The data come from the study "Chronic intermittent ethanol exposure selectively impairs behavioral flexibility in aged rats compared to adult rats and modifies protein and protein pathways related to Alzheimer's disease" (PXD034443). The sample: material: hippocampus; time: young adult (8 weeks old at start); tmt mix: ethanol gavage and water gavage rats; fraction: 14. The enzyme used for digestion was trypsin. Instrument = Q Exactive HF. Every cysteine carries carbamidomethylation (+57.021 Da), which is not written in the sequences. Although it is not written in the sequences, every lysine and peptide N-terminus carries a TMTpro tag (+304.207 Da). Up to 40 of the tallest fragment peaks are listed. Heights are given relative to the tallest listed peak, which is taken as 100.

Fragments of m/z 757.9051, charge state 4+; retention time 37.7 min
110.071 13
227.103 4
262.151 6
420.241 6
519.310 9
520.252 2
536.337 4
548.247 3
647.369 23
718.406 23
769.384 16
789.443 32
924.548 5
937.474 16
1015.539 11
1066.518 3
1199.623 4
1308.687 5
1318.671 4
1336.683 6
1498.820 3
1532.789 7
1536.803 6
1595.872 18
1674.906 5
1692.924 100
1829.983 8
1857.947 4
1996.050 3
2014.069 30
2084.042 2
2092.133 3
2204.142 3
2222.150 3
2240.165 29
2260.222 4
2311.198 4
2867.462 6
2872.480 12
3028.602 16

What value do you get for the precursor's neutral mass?
3027.591 Da, where the mass equals 4 times (m/z − 1.00728).

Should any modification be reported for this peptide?
The answer is no.

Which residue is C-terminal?
That is arginine (R).

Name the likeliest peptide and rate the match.
DVQAAPEPSHPPKEPAPPSPESR
Chance of being right: 0.99
Other candidates: none close

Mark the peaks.
| m/z | ion |
|---|---|
| 262.151 | y2 |
| 769.384 | y7 |
| 937.474 | y9 |
| 1066.518 | y10 |
| 1498.820 | y11 |
| 1595.872 | y12 |
| 1692.924 | y13 |
| 1829.983 | y14 |
| 2014.069 | y16 |
| 2240.165 | y18 |
| 2311.198 | y19 |
| 420.241 | b1 |
| 519.310 | b2 |
| 647.369 | b3 |
| 718.406 | b4 |
| 789.443 | b5 |
| 1015.539 | b7 |
| 1199.623 | b9 |
| 1336.683 | b10 |
| 2092.133 | b14 |
| 2260.222 | b16 |
| 1674.906 | y13-H2O |
| 1996.050 | y16-H2O |
| 2222.150 | y18-H2O |
| 1318.671 | b10-H2O |
| 1308.687 | a10 |
| 3028.602 | p |
| 227.103 | PE internal |
| 548.247 | PEPSH internal |
| 924.548 | PPKEPA internal |
| 110.071 | H immonium |